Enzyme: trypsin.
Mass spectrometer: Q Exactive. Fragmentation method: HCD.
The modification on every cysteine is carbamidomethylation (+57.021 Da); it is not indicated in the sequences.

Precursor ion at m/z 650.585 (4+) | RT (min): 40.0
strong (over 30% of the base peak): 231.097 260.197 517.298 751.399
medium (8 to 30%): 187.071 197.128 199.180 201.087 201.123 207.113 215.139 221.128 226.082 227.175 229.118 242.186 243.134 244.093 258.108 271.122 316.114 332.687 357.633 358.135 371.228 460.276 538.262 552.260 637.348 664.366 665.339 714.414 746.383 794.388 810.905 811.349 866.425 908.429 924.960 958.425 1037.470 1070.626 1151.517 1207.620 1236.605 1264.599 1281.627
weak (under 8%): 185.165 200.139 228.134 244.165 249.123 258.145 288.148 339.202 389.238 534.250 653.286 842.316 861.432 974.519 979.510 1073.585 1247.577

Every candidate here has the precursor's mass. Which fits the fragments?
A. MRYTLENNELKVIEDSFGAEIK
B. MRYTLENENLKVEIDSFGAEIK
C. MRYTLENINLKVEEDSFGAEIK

MRYTLENENLKVEIDSFGAEIK (B).

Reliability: 0.99
Marked peaks: 197.128 -> int(TL-H2O), 200.139 -> int(NL-CO), 201.087 -> int(AE), 201.123 -> int(VE-CO), 215.139 -> int(TL), 226.082 -> int(EN-H2O), 228.134 -> int(NL), 229.118 -> int(VE), 242.186 -> y2-H2O, 243.134 -> int(LE), 244.093 -> int(EN), 258.108 -> int(GAE), 260.197 -> y2, 271.122 -> b2-NH3, 288.148 -> b2, 332.687 -> y6++, 358.135 -> int(NEN), 371.228 -> y3-H2O, 389.238 -> y3, 460.276 -> y4, 517.298 -> y5, 534.250 -> b4-H2O, 552.260 -> b4, 637.348 -> a5, 664.366 -> y6, 665.339 -> b5, 746.383 -> b12++, 751.399 -> y7, 794.388 -> b6, 810.905 -> b13++, 866.425 -> y8, 908.429 -> b7, 924.960 -> b15++, 979.510 -> y9, 1037.470 -> b8, 1151.517 -> b9, 1207.620 -> y11, 1236.605 -> a10, 1247.577 -> b10-NH3, 1264.599 -> b10